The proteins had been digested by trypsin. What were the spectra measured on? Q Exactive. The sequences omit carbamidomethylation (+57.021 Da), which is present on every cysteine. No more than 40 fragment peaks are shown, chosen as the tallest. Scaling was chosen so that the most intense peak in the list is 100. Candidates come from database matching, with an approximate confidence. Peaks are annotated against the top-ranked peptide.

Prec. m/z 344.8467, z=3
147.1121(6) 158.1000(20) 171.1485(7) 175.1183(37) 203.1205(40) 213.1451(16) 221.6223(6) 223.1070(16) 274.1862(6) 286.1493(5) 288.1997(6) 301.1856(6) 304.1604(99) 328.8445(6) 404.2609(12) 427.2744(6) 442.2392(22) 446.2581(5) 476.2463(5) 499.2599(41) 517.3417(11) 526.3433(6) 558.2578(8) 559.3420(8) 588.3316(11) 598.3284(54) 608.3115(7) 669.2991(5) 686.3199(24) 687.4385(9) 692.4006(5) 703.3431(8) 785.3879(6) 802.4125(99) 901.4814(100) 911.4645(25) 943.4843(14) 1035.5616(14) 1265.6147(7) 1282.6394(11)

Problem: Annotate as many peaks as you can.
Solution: 175.1183 y1, 304.1604 y2, 703.3431 y5, 802.4125 y6, 901.4814 y7, 286.1493 y2-18, 558.2578 y4-17, 686.3199 y5-17, 785.3879 y6-17, 442.2392 y7-18^2+, 203.1205 a2, 499.2599 int VQRD

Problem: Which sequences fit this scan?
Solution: MVVQRDER (prob. 99%)